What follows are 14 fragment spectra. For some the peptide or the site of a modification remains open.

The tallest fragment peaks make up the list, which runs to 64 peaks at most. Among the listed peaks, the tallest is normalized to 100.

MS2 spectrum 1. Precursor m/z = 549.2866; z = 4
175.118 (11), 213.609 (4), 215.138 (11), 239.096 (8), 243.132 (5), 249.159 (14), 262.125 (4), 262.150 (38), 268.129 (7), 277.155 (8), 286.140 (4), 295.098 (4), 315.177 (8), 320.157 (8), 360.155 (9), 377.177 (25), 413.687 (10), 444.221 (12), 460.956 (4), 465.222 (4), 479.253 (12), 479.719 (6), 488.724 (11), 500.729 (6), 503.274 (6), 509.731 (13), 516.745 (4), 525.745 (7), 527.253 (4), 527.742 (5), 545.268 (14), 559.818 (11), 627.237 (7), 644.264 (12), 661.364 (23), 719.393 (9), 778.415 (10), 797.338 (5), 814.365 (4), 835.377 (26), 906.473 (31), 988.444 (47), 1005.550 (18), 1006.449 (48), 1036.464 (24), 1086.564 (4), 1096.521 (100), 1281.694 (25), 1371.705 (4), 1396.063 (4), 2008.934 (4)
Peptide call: DKDGNNLGVYLVQSYRPAGK
Certainty: 0.90
Molecular formula: C96H152N28O31
Intensity explained: 20%
Bond coverage: 8 of 19
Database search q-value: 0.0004
Protein: Ankyrin (Fjoh_4067, A5FCJ6)
Observed mass: 2193.117 Da
Peak annotations:
175.118 11 unknown
213.609 4 unknown
215.138 11 unknown
239.096 8 unknown
243.132 5 unknown
249.159 14 unknown
262.125 4 unknown
262.150 38 unknown
268.129 7 unknown
277.155 8 unknown
286.140 4 unknown
295.098 4 unknown
315.177 8 unknown
320.157 8 unknown
360.155 9 unknown
377.177 25 unknown
413.687 10 unknown
444.221 12 unknown
460.956 4 unknown
465.222 4 unknown
479.253 12 unknown
479.719 6 unknown
488.724 11 unknown
500.729 6 unknown
503.274 6 y9++
509.731 13 unknown
516.745 4 unknown
525.745 7 unknown
527.253 4 unknown
527.742 5 unknown
545.268 14 unknown
559.818 11 y10++
627.237 7 b6-NH3
644.264 12 b6
661.364 23 unknown
719.393 9 y13++
778.415 10 y7
797.338 5 b8-NH3
814.365 4 b8
835.377 26 unknown
906.473 31 y8
988.444 47 unknown
1005.550 18 y9
1006.449 48 unknown
1036.464 24 unknown
1086.564 4 unknown
1096.521 100 unknown
1281.694 25 y11
1371.705 4 unknown
1396.063 4 unknown
2008.934 4 unknown

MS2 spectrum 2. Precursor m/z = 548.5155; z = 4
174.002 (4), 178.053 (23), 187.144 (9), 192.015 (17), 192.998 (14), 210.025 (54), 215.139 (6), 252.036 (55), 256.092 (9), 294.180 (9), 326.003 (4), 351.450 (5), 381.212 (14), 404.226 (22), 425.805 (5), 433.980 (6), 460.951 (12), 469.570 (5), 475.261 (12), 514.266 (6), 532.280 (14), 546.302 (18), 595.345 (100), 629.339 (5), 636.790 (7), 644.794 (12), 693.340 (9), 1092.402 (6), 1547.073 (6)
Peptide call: GTDANKGDKEGNTPLM(+15.99)AAASAR
Certainty: 0.60
Observed mass: 2190.033 Da
Peak annotations:
174.002 4 unknown
178.053 23 unknown
187.144 9 unknown
192.015 17 unknown
192.998 14 unknown
210.025 54 unknown
215.139 6 unknown
252.036 55 unknown
256.092 9 b3-H2O
294.180 9 unknown
326.003 4 unknown
351.450 5 unknown
381.212 14 unknown
404.226 22 y4
425.805 5 unknown
433.980 6 unknown
460.951 12 unknown
469.570 5 unknown
475.261 12 y5
514.266 6 unknown
532.280 14 unknown
546.302 18 y6
595.345 100 unknown
629.339 5 y7-CH4SO
636.790 7 unknown
644.794 12 b13++
693.340 9 y7
1092.402 6 unknown
1547.073 6 unknown

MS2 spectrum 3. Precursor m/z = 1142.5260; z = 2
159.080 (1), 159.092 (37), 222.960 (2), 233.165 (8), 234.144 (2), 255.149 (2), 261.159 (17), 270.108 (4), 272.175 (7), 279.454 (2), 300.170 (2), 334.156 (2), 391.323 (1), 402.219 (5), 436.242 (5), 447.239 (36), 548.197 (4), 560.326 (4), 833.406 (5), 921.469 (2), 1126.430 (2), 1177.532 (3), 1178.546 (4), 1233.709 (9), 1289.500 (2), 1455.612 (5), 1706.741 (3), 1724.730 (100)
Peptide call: IFWIPGDYDTNEYAYTTSK
Certainty: 0.90
Molecular formula: C107H146N22O34
Intensity explained: 89%
Bond coverage: 8 of 18
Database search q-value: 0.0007
Observed mass: 2283.037 Da
Peak annotations:
159.080 1 unknown
159.092 37 W immonium
222.960 2 unknown
233.165 8 a2
234.144 2 y2
255.149 2 unknown
261.159 17 b2
270.108 4 PGD internal
272.175 7 WI-CO internal
279.454 2 unknown
300.170 2 WI internal
334.156 2 FW internal
391.323 1 unknown
402.219 5 unknown
436.242 5 y4
447.239 36 b3
548.197 4 PGDYD internal
560.326 4 b4
833.406 5 y7
921.469 2 unknown
1126.430 2 unknown
1177.532 3 y10
1178.546 4 unknown
1233.709 9 unknown
1289.500 2 unknown
1455.612 5 y12
1706.741 3 y15-H2O
1724.730 100 y15

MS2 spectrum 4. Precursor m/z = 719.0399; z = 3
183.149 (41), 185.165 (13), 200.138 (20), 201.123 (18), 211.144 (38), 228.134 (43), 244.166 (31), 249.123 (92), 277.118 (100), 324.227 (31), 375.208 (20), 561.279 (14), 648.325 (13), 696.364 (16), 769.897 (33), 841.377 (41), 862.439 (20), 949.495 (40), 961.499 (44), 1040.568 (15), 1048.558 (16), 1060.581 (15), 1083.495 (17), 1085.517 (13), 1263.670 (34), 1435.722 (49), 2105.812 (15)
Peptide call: FELNLFQNTVADLKDYPK
Certainty: 0.90
Molecular formula: C100H151N23O30
Intensity explained: 53%
Bond coverage: 7 of 17
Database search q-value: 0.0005
Protein: beta-glucosidase (SAMN05444388_101370, A0A1M5GE14)
Observed mass: 2154.098 Da
Peak annotations:
183.149 41 unknown
185.165 13 unknown
200.138 20 LN-CO internal
201.123 18 TV internal
211.144 38 unknown
228.134 43 LN internal
244.166 31 y2
249.123 92 a2
277.118 100 b2
324.227 31 unknown
375.208 20 unknown
561.279 14 unknown
648.325 13 unknown
696.364 16 y12++
769.897 33 y13++
841.377 41 unknown
862.439 20 unknown
949.495 40 y8
961.499 44 unknown
1040.568 15 unknown
1048.558 16 y9
1060.581 15 unknown
1083.495 17 unknown
1085.517 13 unknown
1263.670 34 y11
1435.722 49 unknown
2105.812 15 unknown

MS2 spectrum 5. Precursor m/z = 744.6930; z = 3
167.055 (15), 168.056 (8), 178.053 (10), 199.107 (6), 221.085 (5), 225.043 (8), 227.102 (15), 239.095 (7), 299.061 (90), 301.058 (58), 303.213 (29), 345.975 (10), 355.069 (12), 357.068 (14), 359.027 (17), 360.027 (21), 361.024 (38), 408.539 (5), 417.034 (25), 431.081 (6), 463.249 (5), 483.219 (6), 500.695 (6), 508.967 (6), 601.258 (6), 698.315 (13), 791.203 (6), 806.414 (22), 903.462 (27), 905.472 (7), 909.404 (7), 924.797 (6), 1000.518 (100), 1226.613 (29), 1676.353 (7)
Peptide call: SANNINSTGFPEPPPYAGDKR
Certainty: 0.90
Molecular formula: C97H146N28O33
Intensity explained: 34%
Bond coverage: 5 of 20
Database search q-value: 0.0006
Protein: Pectate lyase (BKM63_19780, A0A1J7CFQ0)
Observed mass: 2231.057 Da
Peak annotations:
167.055 15 unknown
168.056 8 unknown
178.053 10 unknown
199.107 6 unknown
221.085 5 unknown
225.043 8 unknown
227.102 15 unknown
239.095 7 unknown
299.061 90 unknown
301.058 58 unknown
303.213 29 y2
345.975 10 unknown
355.069 12 unknown
357.068 14 unknown
359.027 17 unknown
360.027 21 unknown
361.024 38 unknown
408.539 5 unknown
417.034 25 unknown
431.081 6 unknown
463.249 5 unknown
483.219 6 b5-NH3
500.695 6 unknown
508.967 6 unknown
601.258 6 PPYAGD internal
698.315 13 unknown
791.203 6 unknown
806.414 22 y7
903.462 27 y8
905.472 7 unknown
909.404 7 unknown
924.797 6 unknown
1000.518 100 y9
1226.613 29 y11
1676.353 7 unknown

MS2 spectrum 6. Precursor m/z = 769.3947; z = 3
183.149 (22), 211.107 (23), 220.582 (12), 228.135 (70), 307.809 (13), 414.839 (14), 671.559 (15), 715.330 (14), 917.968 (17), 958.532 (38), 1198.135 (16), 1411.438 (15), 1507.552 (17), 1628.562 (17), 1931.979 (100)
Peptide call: LNFPISC(+57.02)SQIEENGIVKTEK
Certainty: 0.60
Observed mass: 2305.162 Da
Peak annotations:
183.149 22 unknown
211.107 23 b2-NH3
220.582 12 unknown
228.135 70 b2
307.809 13 unknown
414.839 14 unknown
671.559 15 unknown
715.330 14 unknown
917.968 17 y16++
958.532 38 unknown
1198.135 16 unknown
1411.438 15 unknown
1507.552 17 unknown
1628.562 17 unknown
1931.979 100 y17

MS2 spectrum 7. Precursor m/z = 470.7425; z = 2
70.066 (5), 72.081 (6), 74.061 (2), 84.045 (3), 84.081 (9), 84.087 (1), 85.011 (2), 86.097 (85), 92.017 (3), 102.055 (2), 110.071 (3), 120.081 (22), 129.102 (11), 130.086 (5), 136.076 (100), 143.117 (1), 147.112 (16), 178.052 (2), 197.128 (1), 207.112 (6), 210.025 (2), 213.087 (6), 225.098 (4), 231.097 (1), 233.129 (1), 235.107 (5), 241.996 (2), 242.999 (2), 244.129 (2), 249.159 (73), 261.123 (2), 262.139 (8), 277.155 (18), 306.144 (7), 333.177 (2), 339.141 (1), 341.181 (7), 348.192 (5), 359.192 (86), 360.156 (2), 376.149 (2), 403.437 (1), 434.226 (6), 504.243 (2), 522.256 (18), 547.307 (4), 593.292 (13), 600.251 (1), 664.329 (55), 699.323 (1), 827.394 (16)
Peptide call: LYAAYPDK
Certainty: 0.99
Molecular formula: C45H65N9O13
Intensity explained: 88%
Bond coverage: 7 of 7
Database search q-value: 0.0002
Protein: Alkyl hydroperoxide reductase/ Thiol specific antioxidant/ Mal allergen (Fjoh_3383, A5FEG4)
Observed mass: 939.470 Da
Peak annotations:
70.066 5 P immonium
72.081 6 unknown
74.061 2 unknown
84.045 3 unknown
84.081 9 K-NH3 immonium
84.087 1 unknown
85.011 2 unknown
86.097 85 L/I immonium
92.017 3 unknown
102.055 2 unknown
110.071 3 unknown
120.081 22 unknown
129.102 11 y1-H2O
130.086 5 y1-NH3
136.076 100 Y immonium
143.117 1 unknown
147.112 16 y1
178.052 2 unknown
197.128 1 unknown
207.112 6 YA-CO internal
210.025 2 unknown
213.087 6 PD internal
225.098 4 unknown
231.097 1 unknown
233.129 1 YP-CO internal
235.107 5 YA internal
241.996 2 unknown
242.999 2 unknown
244.129 2 y2-H2O
249.159 73 a2
261.123 2 YP internal
262.139 8 y2
277.155 18 b2
306.144 7 YAA internal
333.177 2 unknown
339.141 1 unknown
341.181 7 y3-H2O
348.192 5 b3
359.192 86 y3
360.156 2 unknown
376.149 2 YPD internal
403.437 1 unknown
434.226 6 unknown
504.243 2 y4-H2O
522.256 18 y4
547.307 4 unknown
593.292 13 y5
600.251 1 unknown
664.329 55 y6
699.323 1 unknown
827.394 16 y7

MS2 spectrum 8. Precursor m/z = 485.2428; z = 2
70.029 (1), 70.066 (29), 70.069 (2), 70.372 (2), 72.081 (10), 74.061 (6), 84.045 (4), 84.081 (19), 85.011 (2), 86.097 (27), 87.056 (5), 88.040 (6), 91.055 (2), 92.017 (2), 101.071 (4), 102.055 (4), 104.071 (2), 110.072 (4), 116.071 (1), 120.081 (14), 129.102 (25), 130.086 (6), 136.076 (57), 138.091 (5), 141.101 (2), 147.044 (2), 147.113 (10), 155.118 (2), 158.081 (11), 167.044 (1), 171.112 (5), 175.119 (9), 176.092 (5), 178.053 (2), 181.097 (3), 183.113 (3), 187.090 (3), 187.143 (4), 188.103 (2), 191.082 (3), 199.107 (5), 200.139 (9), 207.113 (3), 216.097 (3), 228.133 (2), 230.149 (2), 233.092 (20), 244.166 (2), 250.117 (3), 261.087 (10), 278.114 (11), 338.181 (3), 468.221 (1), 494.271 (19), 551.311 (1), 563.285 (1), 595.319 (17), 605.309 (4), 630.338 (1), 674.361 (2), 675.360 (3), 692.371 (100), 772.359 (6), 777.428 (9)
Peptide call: YNPTGVYR
Certainty: 0.99
Molecular formula: C44H64N12O13
Intensity explained: 54%
Bond coverage: 5 of 7
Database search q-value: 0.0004
Protein: beta-galactosidase (BKM63_11295, A0A1J7BU21)
Observed mass: 968.471 Da
Peak annotations:
70.029 1 unknown
70.066 29 P immonium
70.069 2 unknown
70.372 2 unknown
72.081 10 V immonium
74.061 6 T immonium
84.045 4 unknown
84.081 19 unknown
85.011 2 unknown
86.097 27 unknown
87.056 5 N immonium
88.040 6 unknown
91.055 2 unknown
92.017 2 unknown
101.071 4 unknown
102.055 4 unknown
104.071 2 unknown
110.072 4 unknown
116.071 1 unknown
120.081 14 unknown
129.102 25 unknown
130.086 6 unknown
136.076 57 Y immonium
138.091 5 unknown
141.101 2 unknown
147.044 2 unknown
147.113 10 unknown
155.118 2 unknown
158.081 11 unknown
167.044 1 unknown
171.112 5 PT-CO internal
175.119 9 y1
176.092 5 unknown
178.053 2 unknown
181.097 3 PT-H2O internal
183.113 3 unknown
187.090 3 unknown
187.143 4 unknown
188.103 2 unknown
191.082 3 unknown
199.107 5 PT internal
200.139 9 unknown
207.113 3 unknown
216.097 3 unknown
228.133 2 unknown
230.149 2 unknown
233.092 20 unknown
244.166 2 unknown
250.117 3 a2
261.087 10 b2-NH3
278.114 11 b2
338.181 3 y2
468.221 1 unknown
494.271 19 y4
551.311 1 unknown
563.285 1 unknown
595.319 17 y5
605.309 4 unknown
630.338 1 unknown
674.361 2 y6-H2O
675.360 3 unknown
692.371 100 y6
772.359 6 unknown
777.428 9 unknown

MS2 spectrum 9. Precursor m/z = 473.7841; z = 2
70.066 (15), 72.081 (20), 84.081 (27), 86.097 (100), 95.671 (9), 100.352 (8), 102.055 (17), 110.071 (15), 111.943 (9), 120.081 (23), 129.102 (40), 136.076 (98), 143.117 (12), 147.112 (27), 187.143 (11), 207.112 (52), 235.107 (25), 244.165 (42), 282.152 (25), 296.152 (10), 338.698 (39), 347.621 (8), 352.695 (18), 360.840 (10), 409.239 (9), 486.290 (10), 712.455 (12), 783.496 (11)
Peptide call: YALIEIPK
Certainty: 0.99
Molecular formula: C46H75N9O12
Intensity explained: 68%
Bond coverage: 5 of 7
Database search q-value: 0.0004
Protein: Polyphosphate kinase (ppk, A0A1M5IBI1)
Observed mass: 945.554 Da
Peak annotations:
70.066 15 P immonium
72.081 20 unknown
84.081 27 K-NH3 immonium
86.097 100 L/I immonium
95.671 9 unknown
100.352 8 unknown
102.055 17 E immonium
110.071 15 unknown
111.943 9 unknown
120.081 23 unknown
129.102 40 y1-H2O
136.076 98 Y immonium
143.117 12 unknown
147.112 27 y1
187.143 11 unknown
207.112 52 a2
235.107 25 b2
244.165 42 y2
282.152 25 unknown
296.152 10 unknown
338.698 39 unknown
347.621 8 unknown
352.695 18 unknown
360.840 10 unknown
409.239 9 unknown
486.290 10 y4
712.455 12 y6
783.496 11 y7

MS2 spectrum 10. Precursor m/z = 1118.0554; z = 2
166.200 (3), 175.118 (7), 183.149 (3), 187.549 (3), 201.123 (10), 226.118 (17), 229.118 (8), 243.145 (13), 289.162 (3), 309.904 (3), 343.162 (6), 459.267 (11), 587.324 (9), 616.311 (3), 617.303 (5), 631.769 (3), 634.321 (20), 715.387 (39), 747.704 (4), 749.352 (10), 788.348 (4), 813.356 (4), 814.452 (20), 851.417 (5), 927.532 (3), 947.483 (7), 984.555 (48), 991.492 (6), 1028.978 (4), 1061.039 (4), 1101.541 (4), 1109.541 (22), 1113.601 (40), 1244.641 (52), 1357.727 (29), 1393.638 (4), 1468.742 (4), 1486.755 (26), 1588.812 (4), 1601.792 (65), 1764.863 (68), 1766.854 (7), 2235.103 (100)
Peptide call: DLNKYDELMEGLVQQGINR
Certainty: 0.99
Molecular formula: C95H155N27O33S
Intensity explained: 87%
Bond coverage: 16 of 18
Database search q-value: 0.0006
Protein: DUF541 domain-containing protein (SAMN05444388_11433, A0A1M6XYU0)
Observed mass: 2234.096 Da
Peak annotations:
166.200 3 unknown
175.118 7 y1
183.149 3 unknown
187.549 3 unknown
201.123 10 a2
226.118 17 unknown
229.118 8 b2
243.145 13 NK internal
289.162 3 y2
309.904 3 unknown
343.162 6 b3
459.267 11 y4
587.324 9 y5
616.311 3 b5-H2O
617.303 5 unknown
631.769 3 unknown
634.321 20 b5
715.387 39 y6
747.704 4 unknown
749.352 10 b6
788.348 4 unknown
813.356 4 unknown
814.452 20 y7
851.417 5 unknown
927.532 3 y8
947.483 7 unknown
984.555 48 y9
991.492 6 unknown
1028.978 4 unknown
1061.039 4 unknown
1101.541 4 unknown
1109.541 22 prec-NH3++
1113.601 40 y10
1244.641 52 y11
1357.727 29 y12
1393.638 4 unknown
1468.742 4 y13-H2O
1486.755 26 y13
1588.812 4 unknown
1601.792 65 y14
1764.863 68 y15
1766.854 7 unknown
2235.103 100 prec

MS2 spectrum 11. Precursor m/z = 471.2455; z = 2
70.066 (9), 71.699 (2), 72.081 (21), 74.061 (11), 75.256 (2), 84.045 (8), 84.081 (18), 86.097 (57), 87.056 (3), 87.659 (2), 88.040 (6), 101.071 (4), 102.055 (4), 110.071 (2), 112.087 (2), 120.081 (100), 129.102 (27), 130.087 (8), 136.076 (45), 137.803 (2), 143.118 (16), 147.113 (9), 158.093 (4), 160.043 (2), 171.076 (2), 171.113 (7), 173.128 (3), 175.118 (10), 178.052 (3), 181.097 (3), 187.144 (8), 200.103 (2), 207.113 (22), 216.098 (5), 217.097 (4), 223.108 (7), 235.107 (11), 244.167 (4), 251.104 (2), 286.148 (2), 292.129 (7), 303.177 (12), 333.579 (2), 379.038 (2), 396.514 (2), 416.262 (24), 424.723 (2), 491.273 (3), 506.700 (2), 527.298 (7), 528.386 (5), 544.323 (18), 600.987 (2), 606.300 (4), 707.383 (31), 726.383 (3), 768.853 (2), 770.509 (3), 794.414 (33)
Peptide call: FSYQLGAR
Certainty: 0.99
Molecular formula: C43H64N12O12
Intensity explained: 69%
Bond coverage: 6 of 7
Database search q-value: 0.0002
Observed mass: 940.476 Da
Peak annotations:
70.066 9 unknown
71.699 2 unknown
72.081 21 unknown
74.061 11 unknown
75.256 2 unknown
84.045 8 Q-NH3 immonium
84.081 18 unknown
86.097 57 L/I immonium
87.056 3 unknown
87.659 2 unknown
88.040 6 unknown
101.071 4 Q immonium
102.055 4 unknown
110.071 2 unknown
112.087 2 R-NH3 immonium
120.081 100 F immonium
129.102 27 unknown
130.087 8 unknown
136.076 45 Y immonium
137.803 2 unknown
143.118 16 LG-CO internal
147.113 9 unknown
158.093 4 y1-NH3
160.043 2 unknown
171.076 2 unknown
171.113 7 LG internal
173.128 3 unknown
175.118 10 y1
178.052 3 unknown
181.097 3 unknown
187.144 8 unknown
200.103 2 unknown
207.113 22 a2
216.098 5 unknown
217.097 4 b2-H2O
223.108 7 SY-CO internal
235.107 11 b2
244.167 4 unknown
251.104 2 SY internal
286.148 2 y3-NH3
292.129 7 YQ internal
303.177 12 y3
333.579 2 unknown
379.038 2 unknown
396.514 2 unknown
416.262 24 y4
424.723 2 unknown
491.273 3 unknown
506.700 2 unknown
527.298 7 y5-NH3
528.386 5 unknown
544.323 18 y5
600.987 2 unknown
606.300 4 unknown
707.383 31 y6
726.383 3 unknown
768.853 2 unknown
770.509 3 unknown
794.414 33 y7

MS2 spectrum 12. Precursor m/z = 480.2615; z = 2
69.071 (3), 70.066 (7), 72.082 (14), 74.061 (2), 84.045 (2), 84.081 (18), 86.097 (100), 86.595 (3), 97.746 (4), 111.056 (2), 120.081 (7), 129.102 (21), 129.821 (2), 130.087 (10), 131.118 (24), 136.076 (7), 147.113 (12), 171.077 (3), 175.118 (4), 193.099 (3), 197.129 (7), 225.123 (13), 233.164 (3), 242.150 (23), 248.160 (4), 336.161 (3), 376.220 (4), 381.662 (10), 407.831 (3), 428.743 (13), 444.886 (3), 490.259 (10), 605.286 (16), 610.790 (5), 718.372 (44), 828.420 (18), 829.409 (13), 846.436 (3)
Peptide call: IQIDNQTK
Certainty: 0.99
Molecular formula: C40H70N12O15
Intensity explained: 71%
Bond coverage: 7 of 7
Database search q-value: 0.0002
Protein: Uncharacterized protein (SAMN05444388_10469, A0A1M5M769)
Observed mass: 958.508 Da
Peak annotations:
69.071 3 unknown
70.066 7 unknown
72.082 14 unknown
74.061 2 T immonium
84.045 2 Q-NH3 immonium
84.081 18 K-NH3 immonium
86.097 100 L/I immonium
86.595 3 unknown
97.746 4 unknown
111.056 2 unknown
120.081 7 unknown
129.102 21 y1-H2O
129.821 2 unknown
130.087 10 y1-NH3
131.118 24 unknown
136.076 7 unknown
147.113 12 y1
171.077 3 unknown
175.118 4 unknown
193.099 3 unknown
197.129 7 unknown
225.123 13 b2-NH3
233.164 3 unknown
242.150 23 b2
248.160 4 y2
336.161 3 unknown
376.220 4 y3
381.662 10 unknown
407.831 3 unknown
428.743 13 unknown
444.886 3 unknown
490.259 10 y4
605.286 16 y5
610.790 5 unknown
718.372 44 y6
828.420 18 y7-H2O
829.409 13 y7-NH3
846.436 3 y7

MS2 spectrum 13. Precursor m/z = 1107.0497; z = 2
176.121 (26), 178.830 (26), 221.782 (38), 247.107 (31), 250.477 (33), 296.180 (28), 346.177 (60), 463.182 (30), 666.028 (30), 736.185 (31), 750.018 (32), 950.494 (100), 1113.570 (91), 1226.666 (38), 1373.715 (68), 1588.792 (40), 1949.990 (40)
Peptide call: YTVFNSQFLYGENQYLVK
Certainty: 0.60
Observed mass: 2212.085 Da
Peak annotations:
176.121 26 unknown
178.830 26 unknown
221.782 38 unknown
247.107 31 b2-H2O
250.477 33 unknown
296.180 28 unknown
346.177 60 b3-H2O
463.182 30 unknown
666.028 30 unknown
736.185 31 unknown
750.018 32 unknown
950.494 100 y8
1113.570 91 y9
1226.666 38 unknown
1373.715 68 y11
1588.792 40 y13
1949.990 40 unknown

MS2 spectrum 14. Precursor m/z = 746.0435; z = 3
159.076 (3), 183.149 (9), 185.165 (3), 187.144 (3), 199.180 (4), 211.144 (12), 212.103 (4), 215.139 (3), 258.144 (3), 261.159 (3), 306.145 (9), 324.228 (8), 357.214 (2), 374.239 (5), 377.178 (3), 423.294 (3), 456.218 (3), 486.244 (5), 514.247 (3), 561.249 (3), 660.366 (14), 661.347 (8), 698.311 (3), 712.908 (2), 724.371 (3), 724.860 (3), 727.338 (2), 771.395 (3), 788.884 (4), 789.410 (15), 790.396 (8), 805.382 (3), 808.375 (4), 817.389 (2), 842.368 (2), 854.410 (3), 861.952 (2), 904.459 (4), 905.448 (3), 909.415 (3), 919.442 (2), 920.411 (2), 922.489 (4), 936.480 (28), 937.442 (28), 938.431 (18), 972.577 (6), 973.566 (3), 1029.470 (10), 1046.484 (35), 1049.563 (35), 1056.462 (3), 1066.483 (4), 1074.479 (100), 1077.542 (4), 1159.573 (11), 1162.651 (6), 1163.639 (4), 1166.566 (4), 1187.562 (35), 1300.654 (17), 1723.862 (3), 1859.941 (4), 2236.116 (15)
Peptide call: TGFAHFFEHLLFEGTQNIK
Certainty: 0.99
Molecular formula: C106H150N26O28
Intensity explained: 67%
Bond coverage: 12 of 18
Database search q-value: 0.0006
Observed mass: 2235.109 Da
Peak annotations:
159.076 3 b2
183.149 9 unknown
185.165 3 unknown
187.144 3 unknown
199.180 4 unknown
211.144 12 unknown
212.103 4 unknown
215.139 3 unknown
258.144 3 unknown
261.159 3 LF internal
306.145 9 b3
324.228 8 unknown
357.214 2 y3-NH3
374.239 5 y3
377.178 3 b4
423.294 3 unknown
456.218 3 unknown
486.244 5 a5
514.247 3 b5
561.249 3 HFFE internal
660.366 14 y6
661.347 8 unknown
698.311 3 unknown
712.908 2 unknown
724.371 3 b12++
724.860 3 unknown
727.338 2 unknown
771.395 3 y7-H2O
788.884 4 b13++
789.410 15 y7
790.396 8 unknown
805.382 3 unknown
808.375 4 b7
817.389 2 b14++
842.368 2 unknown
854.410 3 unknown
861.952 2 y14++
904.459 4 unknown
905.448 3 unknown
909.415 3 unknown
919.442 2 y8-NH3
920.411 2 unknown
922.489 4 unknown
936.480 28 y8
937.442 28 unknown
938.431 18 unknown
972.577 6 unknown
973.566 3 unknown
1029.470 10 unknown
1046.484 35 a9
1049.563 35 y9
1056.462 3 b9-H2O
1066.483 4 unknown
1074.479 100 b9
1077.542 4 unknown
1159.573 11 a10
1162.651 6 y10
1163.639 4 unknown
1166.566 4 unknown
1187.562 35 b10
1300.654 17 b11
1723.862 3 unknown
1859.941 4 y15
2236.116 15 prec

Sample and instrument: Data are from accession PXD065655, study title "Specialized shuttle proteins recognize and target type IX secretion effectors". Derived from Flavobacterium johnsoniae. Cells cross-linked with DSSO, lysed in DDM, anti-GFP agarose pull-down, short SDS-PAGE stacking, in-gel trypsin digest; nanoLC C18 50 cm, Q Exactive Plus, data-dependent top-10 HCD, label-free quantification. Digest: trypsin. Acquired on Q Exactive Plus. Fragment m/z values are singly charged equivalents where a charge could be assigned, and as recorded otherwise.